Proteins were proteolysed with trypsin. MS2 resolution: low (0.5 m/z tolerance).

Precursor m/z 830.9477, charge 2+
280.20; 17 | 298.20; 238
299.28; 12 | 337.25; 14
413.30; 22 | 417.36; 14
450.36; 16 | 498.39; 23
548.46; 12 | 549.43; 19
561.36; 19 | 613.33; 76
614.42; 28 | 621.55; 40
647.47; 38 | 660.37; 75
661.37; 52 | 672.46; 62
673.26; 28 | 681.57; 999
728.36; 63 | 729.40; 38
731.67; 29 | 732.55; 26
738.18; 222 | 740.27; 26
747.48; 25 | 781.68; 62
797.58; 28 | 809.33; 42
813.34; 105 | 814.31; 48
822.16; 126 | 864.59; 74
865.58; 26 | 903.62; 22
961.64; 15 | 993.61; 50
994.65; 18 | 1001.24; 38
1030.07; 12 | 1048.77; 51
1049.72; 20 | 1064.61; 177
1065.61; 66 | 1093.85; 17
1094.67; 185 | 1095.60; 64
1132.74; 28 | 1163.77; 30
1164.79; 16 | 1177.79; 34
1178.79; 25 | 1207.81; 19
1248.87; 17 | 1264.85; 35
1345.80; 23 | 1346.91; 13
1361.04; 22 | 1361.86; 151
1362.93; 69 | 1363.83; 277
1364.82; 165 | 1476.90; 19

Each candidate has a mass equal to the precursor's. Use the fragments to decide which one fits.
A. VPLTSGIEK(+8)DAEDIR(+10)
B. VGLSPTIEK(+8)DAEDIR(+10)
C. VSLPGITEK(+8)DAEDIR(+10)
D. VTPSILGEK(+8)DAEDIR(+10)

Result: C, VSLPGITEK(+8)DAEDIR(+10). Matched b and y ions: 15 for A, 13 for B, 18 for C and 14 for D.

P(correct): 0.99
Fragment matches: 298.20 y2, 413.30 y3, 549.43 b6-H2O, 613.33 y5, 614.42 y5 13C, 672.46 y12-H2O++, 681.57 y12++, 728.36 y6, 729.40 y6 13C, 738.18 y13++, 781.68 y14++, 797.58 b8, 822.16 precursor-H2O++, 864.59 y7, 865.58 y7 13C, 993.61 y8, 994.65 y8 13C, 1048.77 b10, 1049.72 b10 13C, 1094.67 y9, 1095.60 y9 13C, 1264.85 y11, 1345.80 b13-H2O, 1361.86 y12, 1362.93 y12 13C, 1363.83 b13, 1364.82 b13 13C, 1476.90 b14